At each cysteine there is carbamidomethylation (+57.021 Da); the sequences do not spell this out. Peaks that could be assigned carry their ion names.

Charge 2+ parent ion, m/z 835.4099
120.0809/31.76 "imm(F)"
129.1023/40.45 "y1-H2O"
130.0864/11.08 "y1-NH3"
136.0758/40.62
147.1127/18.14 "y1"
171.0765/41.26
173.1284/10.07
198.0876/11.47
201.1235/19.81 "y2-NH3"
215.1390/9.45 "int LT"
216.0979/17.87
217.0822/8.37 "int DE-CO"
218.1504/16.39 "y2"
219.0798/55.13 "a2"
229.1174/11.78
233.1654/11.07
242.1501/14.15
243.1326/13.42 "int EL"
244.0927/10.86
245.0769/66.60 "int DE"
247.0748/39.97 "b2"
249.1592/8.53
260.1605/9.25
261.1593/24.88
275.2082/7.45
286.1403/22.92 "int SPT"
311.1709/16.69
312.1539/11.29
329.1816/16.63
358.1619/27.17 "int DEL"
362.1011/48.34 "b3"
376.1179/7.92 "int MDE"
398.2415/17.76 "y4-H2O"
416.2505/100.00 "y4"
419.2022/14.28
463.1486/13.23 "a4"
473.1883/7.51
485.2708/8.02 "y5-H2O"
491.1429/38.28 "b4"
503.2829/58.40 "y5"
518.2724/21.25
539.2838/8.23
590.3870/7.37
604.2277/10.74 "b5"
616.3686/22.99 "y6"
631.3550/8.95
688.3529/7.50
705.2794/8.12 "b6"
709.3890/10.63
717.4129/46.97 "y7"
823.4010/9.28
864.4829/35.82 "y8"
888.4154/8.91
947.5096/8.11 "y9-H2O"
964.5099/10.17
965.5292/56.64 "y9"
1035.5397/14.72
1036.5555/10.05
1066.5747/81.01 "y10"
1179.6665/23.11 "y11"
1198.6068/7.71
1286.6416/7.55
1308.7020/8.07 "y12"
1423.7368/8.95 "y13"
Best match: DMDELTTFTLSPTAK
Estimated confidence: probable
Modified residues: none
Molecular formula: C72H116N16O27S
Error: +8.1 ppm
Share of listed intensity explained: 70%
Bond coverage: 12 of 14
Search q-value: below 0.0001
Protein match: Tudor domain-containing protein (NEMVEDRAFT_v1g246510, A7SP53)
Residues: 2590-2604
Organism: Nematostella vectensis
Precursor neutral mass: 1668.805 Da
Order not shown by the fragments: D1-M2, P12-T13

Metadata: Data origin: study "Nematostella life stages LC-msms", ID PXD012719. The sample was taken from Nematostella vectensis. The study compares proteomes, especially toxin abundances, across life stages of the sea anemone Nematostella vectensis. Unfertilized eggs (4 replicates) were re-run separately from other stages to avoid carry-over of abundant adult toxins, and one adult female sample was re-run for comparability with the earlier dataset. enzyme=trypsin. The fragmentation method was HCD, and the measurements were made on Q Exactive.